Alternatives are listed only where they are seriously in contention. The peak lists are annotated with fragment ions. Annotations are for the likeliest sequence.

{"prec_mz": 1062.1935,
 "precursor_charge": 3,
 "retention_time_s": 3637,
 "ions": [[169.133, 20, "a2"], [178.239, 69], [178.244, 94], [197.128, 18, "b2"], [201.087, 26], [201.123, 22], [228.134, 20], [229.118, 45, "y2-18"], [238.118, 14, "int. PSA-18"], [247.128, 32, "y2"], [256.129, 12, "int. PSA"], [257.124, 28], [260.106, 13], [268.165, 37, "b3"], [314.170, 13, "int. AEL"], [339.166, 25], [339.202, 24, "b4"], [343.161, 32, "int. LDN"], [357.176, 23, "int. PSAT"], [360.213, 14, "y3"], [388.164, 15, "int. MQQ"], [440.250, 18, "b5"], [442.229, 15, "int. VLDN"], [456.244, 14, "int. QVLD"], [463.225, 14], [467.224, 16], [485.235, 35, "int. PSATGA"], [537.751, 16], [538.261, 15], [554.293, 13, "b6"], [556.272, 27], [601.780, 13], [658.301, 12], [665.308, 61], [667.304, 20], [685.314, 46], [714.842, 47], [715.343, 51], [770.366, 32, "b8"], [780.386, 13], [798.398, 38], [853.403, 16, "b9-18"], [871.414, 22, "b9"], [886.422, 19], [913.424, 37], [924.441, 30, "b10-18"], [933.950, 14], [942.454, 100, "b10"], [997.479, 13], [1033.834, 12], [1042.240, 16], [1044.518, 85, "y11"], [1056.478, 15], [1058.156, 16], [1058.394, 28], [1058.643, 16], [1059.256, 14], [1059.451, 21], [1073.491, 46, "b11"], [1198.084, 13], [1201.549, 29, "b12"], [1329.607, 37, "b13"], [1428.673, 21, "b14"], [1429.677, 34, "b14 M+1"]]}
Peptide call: PVAATNSETAMQQVLDNLGSLPSATGAAELDL
Match confidence: fairly high, 90%
Modified residues: none
Chemical formula: C134H222N36O51S
Explained intensity: 48%
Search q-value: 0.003
Taxon: Homo sapiens
Measured neutral mass: 3183.559 Da
Termini: one end was not made by the enzyme

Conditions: The sample derives from Homo sapiens. Experimental condition: material: post mortem brain cortex. Protease used: trypsin. Mass spectrometer Orbitrap Fusion Lumos, fragmentation HCD.